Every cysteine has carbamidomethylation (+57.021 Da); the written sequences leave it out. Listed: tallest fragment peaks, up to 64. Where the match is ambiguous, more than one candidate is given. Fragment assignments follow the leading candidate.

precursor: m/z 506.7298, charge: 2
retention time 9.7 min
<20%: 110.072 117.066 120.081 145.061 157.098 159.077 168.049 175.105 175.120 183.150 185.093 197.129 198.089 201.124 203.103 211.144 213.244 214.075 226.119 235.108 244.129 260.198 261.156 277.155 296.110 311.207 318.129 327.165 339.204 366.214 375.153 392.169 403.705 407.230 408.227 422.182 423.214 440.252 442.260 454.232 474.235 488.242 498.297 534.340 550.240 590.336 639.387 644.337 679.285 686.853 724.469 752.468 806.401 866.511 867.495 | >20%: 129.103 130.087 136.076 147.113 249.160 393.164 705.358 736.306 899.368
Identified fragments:
mz,ion
175.120,y1 +R
422.182,y3 +SC
550.240,y4 +Q
679.285,y5 +E
736.306,y6 +G
899.368,y7 +Y
277.155,b2 +LY
249.160,a2
136.076,imm. Y
Putative peptide: LYGEQSCR - very high, 99%
Modifications: only the fixed ones
Theoretical neutral mass: 1011.4444 Da
Bonds covered: 6 of 7
Protein's organism: Danio rerio

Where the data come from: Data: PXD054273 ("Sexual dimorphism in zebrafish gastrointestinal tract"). Sample origin: Danio rerio. Experimental condition: material: gastrointestinal tract. Cleavage enzyme: trypsin. Fragmentation by HCD; spectra measured on Q Exactive HF.